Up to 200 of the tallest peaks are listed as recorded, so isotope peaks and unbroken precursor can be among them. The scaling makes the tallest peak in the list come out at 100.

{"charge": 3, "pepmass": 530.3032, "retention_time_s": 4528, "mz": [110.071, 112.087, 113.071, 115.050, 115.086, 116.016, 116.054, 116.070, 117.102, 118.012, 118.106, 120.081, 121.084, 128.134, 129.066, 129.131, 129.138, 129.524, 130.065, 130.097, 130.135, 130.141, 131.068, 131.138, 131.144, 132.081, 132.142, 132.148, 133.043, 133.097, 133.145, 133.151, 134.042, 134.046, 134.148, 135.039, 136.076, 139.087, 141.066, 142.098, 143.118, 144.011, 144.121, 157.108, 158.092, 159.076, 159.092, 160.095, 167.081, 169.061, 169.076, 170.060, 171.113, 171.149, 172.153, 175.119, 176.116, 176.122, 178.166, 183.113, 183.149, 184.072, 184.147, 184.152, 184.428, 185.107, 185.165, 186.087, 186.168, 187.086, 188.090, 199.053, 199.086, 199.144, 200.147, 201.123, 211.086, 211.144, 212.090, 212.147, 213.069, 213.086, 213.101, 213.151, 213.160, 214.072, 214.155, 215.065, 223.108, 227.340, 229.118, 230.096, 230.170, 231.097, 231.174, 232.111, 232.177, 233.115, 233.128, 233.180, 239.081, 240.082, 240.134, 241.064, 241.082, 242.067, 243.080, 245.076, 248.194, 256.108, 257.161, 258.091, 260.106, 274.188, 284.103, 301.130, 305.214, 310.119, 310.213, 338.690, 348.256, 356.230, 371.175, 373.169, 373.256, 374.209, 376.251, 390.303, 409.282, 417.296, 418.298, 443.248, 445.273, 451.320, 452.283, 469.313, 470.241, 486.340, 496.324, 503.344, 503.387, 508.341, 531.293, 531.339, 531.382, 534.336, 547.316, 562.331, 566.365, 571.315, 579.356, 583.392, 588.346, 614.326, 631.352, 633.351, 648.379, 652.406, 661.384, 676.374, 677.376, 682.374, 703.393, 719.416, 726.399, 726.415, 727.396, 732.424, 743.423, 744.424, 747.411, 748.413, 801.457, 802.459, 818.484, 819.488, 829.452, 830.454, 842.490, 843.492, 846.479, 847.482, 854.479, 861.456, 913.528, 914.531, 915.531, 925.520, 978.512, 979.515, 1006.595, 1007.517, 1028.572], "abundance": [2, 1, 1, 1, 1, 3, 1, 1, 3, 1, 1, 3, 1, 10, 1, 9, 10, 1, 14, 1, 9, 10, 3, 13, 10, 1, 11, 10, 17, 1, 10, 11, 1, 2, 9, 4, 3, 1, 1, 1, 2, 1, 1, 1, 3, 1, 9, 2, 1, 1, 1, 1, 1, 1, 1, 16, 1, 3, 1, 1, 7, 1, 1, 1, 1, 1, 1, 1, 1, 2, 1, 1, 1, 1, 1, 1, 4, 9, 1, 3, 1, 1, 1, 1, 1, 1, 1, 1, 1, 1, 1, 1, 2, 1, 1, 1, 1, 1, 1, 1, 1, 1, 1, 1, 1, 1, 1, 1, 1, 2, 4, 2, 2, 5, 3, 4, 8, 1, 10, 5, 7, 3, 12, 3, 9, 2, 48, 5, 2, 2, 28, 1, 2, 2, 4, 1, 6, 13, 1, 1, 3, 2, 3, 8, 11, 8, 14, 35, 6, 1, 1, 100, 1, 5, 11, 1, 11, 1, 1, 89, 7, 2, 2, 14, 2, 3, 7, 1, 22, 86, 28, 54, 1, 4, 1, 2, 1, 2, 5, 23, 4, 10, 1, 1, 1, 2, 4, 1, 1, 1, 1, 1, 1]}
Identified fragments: 175.119 y1, 274.188 y2, 373.256 y3, 486.340 y4, 583.392 y5, 743.423 y6, 842.490 y7, 913.528 y8, 376.251 b1, 562.331 b2, 676.374 b3, 747.411 b4, 846.479 b5, 157.108 y1-H2O, 158.092 y1-NH3, 257.161 y2-NH3, 356.230 y3-NH3, 469.313 y4-NH3, 566.365 y5-NH3, 726.399 y6-NH3, 829.452 b5-NH3, 348.256 a1, 534.336 a2, 648.379 a3, 719.416 a4, 818.484 a5, 143.118 AV-CO internal, 171.113 AV internal, 171.149 VV-CO internal, 183.149 PL-CO internal, 185.165 LV-CO internal, 186.087 NA internal, 199.144 VV internal, 211.144 PL internal, 213.160 LV internal, 230.096 C[+57.0215]P-CO internal, 232.111 VC[+57.0215]-CO internal, 258.091 C[+57.0215]P internal, 260.106 VC[+57.0215] internal, 301.130 WN internal, 310.213 PLV internal, 371.175 C[+57.0215]PL internal, 409.282 PLVV internal, 470.241 VC[+57.0215]PL internal, 112.087 imm R-NH3, 133.043 imm C(cam), 159.092 imm W, 305.214 whole tag, 128.134 reporter, 129.131 reporter, 129.138 reporter, 130.135 reporter, 130.141 reporter, 131.138 reporter, 131.144 reporter, 132.142 reporter, 132.148 reporter, 133.145 reporter, 133.151 reporter, 134.148 reporter, 144.121 AV-CO internal+i, 160.095 imm W+i, 172.153 VV-CO internal+i, 176.122 y1+i, 184.152 PL-CO internal+i, 186.168 LV-CO internal+i, 200.147 VV internal+i, 212.147 PL internal+i, 231.097 C[+57.0215]P-CO internal+i, 233.115 VC[+57.0215]-CO internal+i, 677.376 b3+i
Assignment: [+304.2071]-AWNAVC[+57.0215]PLVVR (0.99)
Chemical formula: C66[13C]7H118N18[15N]2O17S; Theoretical neutral mass: 1587.8880 Da; Explained intensity: 63%; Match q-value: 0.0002; Source protein: CYFIP related Rac1 interactor A (Cyria, A6HAQ2); Protein positions: 78-88; Organism: Rattus norvegicus; Neutral mass: 1587.888 Da; Residues whose order the peaks leave open: none

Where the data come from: Species: Rattus norvegicus. Conditions of this sample: material: hippocampus; time: aged (70 weeks old at start); tmt mix: ethanol gavage and water gavage rats; fraction: 16. Protein digestion was performed with trypsin. Instrument for these spectra: Q Exactive HF.